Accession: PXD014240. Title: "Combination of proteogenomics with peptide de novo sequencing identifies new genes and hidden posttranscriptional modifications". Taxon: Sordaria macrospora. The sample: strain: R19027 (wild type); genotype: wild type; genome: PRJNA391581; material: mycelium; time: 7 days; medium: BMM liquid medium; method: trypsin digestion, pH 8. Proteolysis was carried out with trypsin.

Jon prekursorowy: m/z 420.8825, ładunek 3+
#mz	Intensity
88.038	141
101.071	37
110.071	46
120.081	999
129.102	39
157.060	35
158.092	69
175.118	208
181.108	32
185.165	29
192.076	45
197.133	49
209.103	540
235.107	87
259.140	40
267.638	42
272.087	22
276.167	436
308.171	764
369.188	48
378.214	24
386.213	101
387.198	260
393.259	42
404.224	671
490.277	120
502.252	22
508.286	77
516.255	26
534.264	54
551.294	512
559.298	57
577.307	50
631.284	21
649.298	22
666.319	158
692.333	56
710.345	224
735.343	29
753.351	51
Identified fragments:
  175.12 y1
  276.17 y2
  404.22 y3
  551.29 y4
  666.32 y5
  753.35 y6
  209.10 b2
  308.17 b3
  508.29 b5
  710.35 b7
  158.09 y1-17
  259.14 y2-17
  386.21 y3-18
  387.20 y3-17
  534.26 y4-17
  267.64 y4-17^2+
  649.30 y5-17
  735.34 y6-18
  490.28 b5-18
  577.31 b6-18
  692.33 b7-18
  181.11 a2
  88.04 imm. D
  101.07 imm. Q
  110.07 imm. H
  120.08 imm. F
Putative peptide: AHVISSDFQTR (high)
Modifications: none
Formula: C54H85N17O18
Theoretical neutral mass: 1259.6258 Da
Precursor error: -0.1 ppm
Cleavages seen: 8 of 10
From protein: Probable vacuolar protein sorting-associated protein 16 homolog (SMACR_00085, A0A8S8ZK09)
Protein positions: 241-251
Taxon: Sordaria macrospora
Precursor neutral mass: 1259.626 Da